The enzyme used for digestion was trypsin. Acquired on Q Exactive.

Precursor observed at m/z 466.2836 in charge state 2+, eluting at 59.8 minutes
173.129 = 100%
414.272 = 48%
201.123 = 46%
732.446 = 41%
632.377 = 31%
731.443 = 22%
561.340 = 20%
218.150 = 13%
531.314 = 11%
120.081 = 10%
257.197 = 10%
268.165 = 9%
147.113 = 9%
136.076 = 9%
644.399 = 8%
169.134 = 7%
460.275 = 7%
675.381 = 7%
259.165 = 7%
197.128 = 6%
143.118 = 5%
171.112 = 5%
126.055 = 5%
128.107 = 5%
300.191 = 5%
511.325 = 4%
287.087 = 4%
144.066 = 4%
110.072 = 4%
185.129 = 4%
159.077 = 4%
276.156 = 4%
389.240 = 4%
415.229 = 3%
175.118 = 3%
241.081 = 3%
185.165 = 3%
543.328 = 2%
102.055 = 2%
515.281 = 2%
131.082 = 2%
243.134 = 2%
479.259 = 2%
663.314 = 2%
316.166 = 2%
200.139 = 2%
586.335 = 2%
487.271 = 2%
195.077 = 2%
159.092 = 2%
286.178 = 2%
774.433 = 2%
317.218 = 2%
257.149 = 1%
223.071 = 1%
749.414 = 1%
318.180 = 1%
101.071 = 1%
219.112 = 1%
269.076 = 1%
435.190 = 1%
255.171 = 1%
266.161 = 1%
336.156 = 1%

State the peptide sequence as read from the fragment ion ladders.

Precursor m/z 466.2836, charge 2+, neutral mass 930.553 Da.

The y ladder begins at 19.018 (water plus a proton) and is read from the C-terminus:
y1 147.113: +128.095 = K
y2 218.150: +71.037 = A
y3 317.218: +99.068 = V
y4 414.272: +97.054 = P
y5 561.340: +147.068 = F
y6 632.377: +71.037 = A
y7 731.443: +99.066 = V
Last y ion to MH+: 200.12 = a gap that fits L/I + S, or T + V (order open)

With a proton (1.007) as the starting point, the b ladder from the N-terminus reads:
b2 201.123: +200.116 = a gap that fits L/I + S, or T + V (order open)
b3 300.191: +99.068 = V

So far the sequence reads [gap 200.116]VAFPVAK, with masses in place of the unread parts.

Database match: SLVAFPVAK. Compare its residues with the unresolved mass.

SL weighs 200.116, for the gap of 200.116.
Calculated mass 930.554 Da; observed 930.553 Da.

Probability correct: 99%
Peak labels: imm. F at 120.081, internal VA-CO at 143.118, y1 at 147.113, internal PV-CO at 169.134, internal VA at 171.112, a2 at 173.129, internal PV at 197.128, y2-H2O at 200.139, b2 at 201.123, y2 at 218.150, internal AF at 219.112, internal PVA at 268.165, b3 at 300.191, internal AFP at 316.166, y3 at 317.218, internal VAF at 318.180, y4 at 414.272, y5 at 561.340, y6 at 632.377, y7 at 731.443